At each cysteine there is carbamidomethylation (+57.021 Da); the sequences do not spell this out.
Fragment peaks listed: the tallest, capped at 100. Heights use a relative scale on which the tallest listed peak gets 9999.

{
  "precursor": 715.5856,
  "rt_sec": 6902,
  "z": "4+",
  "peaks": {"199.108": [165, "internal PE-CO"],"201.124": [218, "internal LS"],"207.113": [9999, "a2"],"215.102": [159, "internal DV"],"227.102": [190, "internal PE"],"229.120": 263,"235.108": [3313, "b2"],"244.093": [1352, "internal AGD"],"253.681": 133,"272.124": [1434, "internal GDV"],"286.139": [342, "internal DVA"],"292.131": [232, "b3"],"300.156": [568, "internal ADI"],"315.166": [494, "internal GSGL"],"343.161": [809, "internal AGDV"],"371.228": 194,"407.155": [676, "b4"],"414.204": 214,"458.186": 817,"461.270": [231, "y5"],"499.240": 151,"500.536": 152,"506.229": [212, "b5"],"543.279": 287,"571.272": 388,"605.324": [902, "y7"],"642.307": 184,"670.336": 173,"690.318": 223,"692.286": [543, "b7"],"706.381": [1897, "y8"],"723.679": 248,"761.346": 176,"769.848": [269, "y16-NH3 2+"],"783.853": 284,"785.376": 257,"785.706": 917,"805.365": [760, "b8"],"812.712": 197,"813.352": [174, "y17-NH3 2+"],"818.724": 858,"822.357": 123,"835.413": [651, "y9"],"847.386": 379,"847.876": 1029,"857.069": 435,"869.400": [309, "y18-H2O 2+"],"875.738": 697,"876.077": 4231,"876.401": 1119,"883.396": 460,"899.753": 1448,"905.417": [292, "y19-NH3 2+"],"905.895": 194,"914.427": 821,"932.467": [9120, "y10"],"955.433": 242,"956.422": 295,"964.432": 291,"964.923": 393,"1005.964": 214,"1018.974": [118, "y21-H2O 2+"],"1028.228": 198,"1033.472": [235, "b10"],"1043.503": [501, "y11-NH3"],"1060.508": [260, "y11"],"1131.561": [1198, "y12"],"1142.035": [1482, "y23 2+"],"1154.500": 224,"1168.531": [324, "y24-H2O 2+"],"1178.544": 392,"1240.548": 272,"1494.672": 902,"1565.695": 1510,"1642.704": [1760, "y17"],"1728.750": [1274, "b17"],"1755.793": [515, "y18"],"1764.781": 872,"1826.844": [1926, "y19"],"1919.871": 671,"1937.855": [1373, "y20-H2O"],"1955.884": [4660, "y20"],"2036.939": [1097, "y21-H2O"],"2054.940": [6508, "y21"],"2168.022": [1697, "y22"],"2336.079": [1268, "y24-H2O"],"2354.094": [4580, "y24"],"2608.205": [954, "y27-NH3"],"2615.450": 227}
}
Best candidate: YAGDVADIVEALSSLADAQPETGSGSGLK, carrying a calcium ion in place of two protons (+37.947 Da) at an undetermined site
Probability: 90%

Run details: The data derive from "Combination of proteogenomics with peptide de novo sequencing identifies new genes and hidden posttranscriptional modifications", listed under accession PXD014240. Species: Sordaria macrospora. The sample: strain: R19027 (wild type); genotype: wild type; genome: PRJNA391581; material: mycelium; time: 7 days; medium: BMM liquid medium; method: trypsin digestion, pH 8. Enzyme: trypsin.